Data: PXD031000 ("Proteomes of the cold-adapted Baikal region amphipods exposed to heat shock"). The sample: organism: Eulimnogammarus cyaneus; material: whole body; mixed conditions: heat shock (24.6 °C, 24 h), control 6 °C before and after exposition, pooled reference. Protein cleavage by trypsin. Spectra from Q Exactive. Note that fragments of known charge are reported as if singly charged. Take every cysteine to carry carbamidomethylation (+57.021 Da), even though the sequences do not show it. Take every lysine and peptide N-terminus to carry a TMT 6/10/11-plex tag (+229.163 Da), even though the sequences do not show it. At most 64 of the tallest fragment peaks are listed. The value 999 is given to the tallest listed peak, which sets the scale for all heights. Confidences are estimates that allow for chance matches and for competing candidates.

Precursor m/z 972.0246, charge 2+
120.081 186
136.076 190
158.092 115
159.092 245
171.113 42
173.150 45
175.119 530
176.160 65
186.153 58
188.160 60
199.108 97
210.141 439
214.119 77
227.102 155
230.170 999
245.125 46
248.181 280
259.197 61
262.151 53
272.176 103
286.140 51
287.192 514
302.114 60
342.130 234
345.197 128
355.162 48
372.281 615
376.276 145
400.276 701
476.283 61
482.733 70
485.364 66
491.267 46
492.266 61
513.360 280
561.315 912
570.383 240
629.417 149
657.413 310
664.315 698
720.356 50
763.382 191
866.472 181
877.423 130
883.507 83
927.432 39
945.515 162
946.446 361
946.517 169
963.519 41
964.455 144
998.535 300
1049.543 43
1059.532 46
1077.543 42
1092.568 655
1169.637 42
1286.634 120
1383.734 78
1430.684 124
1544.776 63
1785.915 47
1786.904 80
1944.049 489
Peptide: GIIGSPEDVAVDWISR, 99%
Formula: C84[13C]4H140N21[15N]O27; Monoisotopic mass: 1942.0363 Da; Error: -0.8 ppm; Matched intensity: 59%; Measured neutral mass: 1942.035 Da
Fragment annotation: 230.170 -> whole tag, 561.315 -> y_4, 400.276 -> b_2, 372.281 -> a_2, 175.119 -> y_1, 287.192 -> b_1, 657.413 -> b_5, 998.535 -> b_8, 513.360 -> b_3, 159.092 -> Imm-W, 570.383 -> b_4, 342.130 -> internal PED, 763.382 -> y_14-H2O(2+), 946.517 -> y_8 M+1, 945.515 -> y_8, 227.102 -> internal PE, 629.417 -> a_5, 1430.684 -> y_13, 1286.634 -> y_11, 158.092 -> y_1-NH3, 199.108 -> internal PE-CO, 883.507 -> b_7, 485.364 -> a_3, 259.197 -> a_1, 302.114 -> internal DW, 262.151 -> y_2, 286.140 -> internal DVA, 245.125 -> y_2-NH3, 171.113 -> internal IG, 963.519 -> p-NH3(2+)